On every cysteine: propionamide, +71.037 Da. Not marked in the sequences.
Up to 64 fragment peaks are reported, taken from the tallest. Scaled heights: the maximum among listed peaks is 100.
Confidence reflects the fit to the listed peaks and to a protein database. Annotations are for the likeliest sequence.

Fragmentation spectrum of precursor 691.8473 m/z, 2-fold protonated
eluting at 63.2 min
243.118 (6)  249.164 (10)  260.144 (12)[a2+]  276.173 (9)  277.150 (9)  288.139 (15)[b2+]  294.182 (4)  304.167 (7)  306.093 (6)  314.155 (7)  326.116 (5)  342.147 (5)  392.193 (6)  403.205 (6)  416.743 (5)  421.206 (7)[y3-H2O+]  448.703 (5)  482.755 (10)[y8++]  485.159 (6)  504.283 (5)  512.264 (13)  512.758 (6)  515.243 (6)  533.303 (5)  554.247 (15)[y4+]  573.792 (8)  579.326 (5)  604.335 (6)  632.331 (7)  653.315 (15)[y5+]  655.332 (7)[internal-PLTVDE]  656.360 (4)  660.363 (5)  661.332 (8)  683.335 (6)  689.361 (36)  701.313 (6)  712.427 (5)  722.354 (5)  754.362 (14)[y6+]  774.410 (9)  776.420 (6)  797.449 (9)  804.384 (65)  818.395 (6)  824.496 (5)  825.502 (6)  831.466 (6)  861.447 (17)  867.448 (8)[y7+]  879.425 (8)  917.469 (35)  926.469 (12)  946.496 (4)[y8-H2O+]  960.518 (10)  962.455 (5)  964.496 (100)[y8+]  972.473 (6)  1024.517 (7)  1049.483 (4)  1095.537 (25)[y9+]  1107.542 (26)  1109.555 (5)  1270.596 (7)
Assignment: ICMPLTVDEYK
P(correct): 99%
Alternative assignments: nothing close
Calculated mass: 1381.6622 Da
Mass error: +12.9 ppm
Explained intensity: 32%
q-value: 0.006
Measured neutral mass: 1381.680 Da

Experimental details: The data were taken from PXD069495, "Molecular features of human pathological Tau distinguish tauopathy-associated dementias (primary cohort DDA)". The sample was obtained from Homo sapiens. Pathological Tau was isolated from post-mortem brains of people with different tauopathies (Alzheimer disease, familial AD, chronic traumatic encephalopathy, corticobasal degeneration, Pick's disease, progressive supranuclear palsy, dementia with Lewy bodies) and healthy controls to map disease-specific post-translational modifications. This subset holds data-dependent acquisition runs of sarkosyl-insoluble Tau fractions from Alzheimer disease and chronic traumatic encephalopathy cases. The sample: material: cerebral cortex; clinical group: Alzheimer disease; extract: sarkosyl-insoluble fraction. Peptides were produced with trypsin as the protease. The spectra were recorded on timsTOF Pro.